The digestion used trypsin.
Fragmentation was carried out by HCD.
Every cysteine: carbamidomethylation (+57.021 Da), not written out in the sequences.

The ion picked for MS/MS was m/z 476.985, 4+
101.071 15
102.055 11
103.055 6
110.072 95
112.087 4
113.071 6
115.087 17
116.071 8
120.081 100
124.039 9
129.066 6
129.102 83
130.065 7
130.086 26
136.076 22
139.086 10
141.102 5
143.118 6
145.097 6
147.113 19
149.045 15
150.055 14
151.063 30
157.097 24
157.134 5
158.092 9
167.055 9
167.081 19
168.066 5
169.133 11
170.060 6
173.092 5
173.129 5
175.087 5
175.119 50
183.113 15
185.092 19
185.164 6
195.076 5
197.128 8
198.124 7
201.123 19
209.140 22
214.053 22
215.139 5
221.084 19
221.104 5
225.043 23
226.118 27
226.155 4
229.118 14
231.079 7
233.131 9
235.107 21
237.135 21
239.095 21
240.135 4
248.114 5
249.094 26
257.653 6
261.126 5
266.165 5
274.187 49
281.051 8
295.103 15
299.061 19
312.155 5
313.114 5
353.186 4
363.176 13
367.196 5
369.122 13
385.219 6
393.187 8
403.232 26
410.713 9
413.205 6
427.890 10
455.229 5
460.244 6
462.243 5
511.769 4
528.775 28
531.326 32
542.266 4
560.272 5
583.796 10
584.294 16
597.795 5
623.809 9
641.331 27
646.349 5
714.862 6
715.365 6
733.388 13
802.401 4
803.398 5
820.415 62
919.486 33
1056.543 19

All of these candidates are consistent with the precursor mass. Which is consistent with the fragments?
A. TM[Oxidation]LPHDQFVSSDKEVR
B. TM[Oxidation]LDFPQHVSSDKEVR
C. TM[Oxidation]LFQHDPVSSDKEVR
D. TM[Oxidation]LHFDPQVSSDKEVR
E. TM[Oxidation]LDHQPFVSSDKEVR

B. b and y ions with a match: 13 for A, 18 for B, 13 for C, 13 for D and 14 for E.

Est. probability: 99%
Peaks accounted for: 175.119 [y1]; 274.187 [y2]; 403.232 [y3]; 531.326 [y4]; 266.165 [y4(2+)]; 646.349 [y5]; 733.388 [y6]; 367.196 [y6(2+)]; 820.415 [y7]; 410.713 [y7(2+)]; 919.486 [y8]; 460.244 [y8(2+)]; 1056.543 [y9]; 528.775 [y9(2+)]; 641.331 [y11(2+)]; 427.890 [y11(3+)]; 714.862 [y12(2+)]; 249.094 [b2]; 158.092 [y1-NH3]; 385.219 [y3-H2O]; 257.653 [y4-NH3(2+)]; 802.401 [y7-H2O]; 803.398 [y7-NH3]; 583.796 [y10-H2O(2+)]; 584.294 [y10-NH3(2+)]; 185.092 [b2-CH4SO]; 231.079 [b2-H2O]; 413.205 [b4-CH4SO]; 560.272 [b5-CH4SO]; 198.124 [int. PQ-CO]; 201.123 [int. LD-CO]; 209.140 [int. HV-CO]; 226.118 [int. PQ]; 229.118 [int. LD]; 233.131 [int. M[Oxidation]L-CO]; 237.135 [int. HV]; 261.126 [int. M[Oxidation]L]; 363.176 [int. PQH]; 462.243 [int. PQHV]; 101.071 [imm(Q)]; 102.055 [imm(E)]; 110.072 [imm(H)]; 112.087 [imm(R-NH3)]; 120.081 [imm(F)]; 715.365 [y12(2+) 13C]